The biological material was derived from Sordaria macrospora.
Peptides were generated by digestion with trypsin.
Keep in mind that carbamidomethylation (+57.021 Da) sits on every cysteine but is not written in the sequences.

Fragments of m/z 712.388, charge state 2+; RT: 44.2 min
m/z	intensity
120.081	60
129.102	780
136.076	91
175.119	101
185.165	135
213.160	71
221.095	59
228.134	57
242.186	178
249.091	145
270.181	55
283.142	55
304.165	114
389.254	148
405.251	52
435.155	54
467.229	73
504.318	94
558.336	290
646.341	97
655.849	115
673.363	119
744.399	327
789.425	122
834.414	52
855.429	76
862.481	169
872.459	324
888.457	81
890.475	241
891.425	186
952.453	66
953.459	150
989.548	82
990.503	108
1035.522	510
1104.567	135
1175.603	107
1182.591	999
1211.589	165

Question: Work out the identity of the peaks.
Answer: 1182.59 (y10) | 1035.52 (y9) | 744.40 (y7) | 872.46 (y8) | 558.34 (y5) | 242.19 (b2) | 389.25 (b3) | 185.17 (internal VL-CO) | 673.36 (y6) | 655.85 (y11++) | 175.12 (y1) | 136.08 (immonium Y) | 855.43 (y8-NH3) | 213.16 (internal VL) | 120.08 (immonium F)

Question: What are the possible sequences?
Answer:
1) IKFYQADGNVLR - high

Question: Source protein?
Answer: Fruit body lectin homologue (tap1, Q50IV4), residues 126 to 137.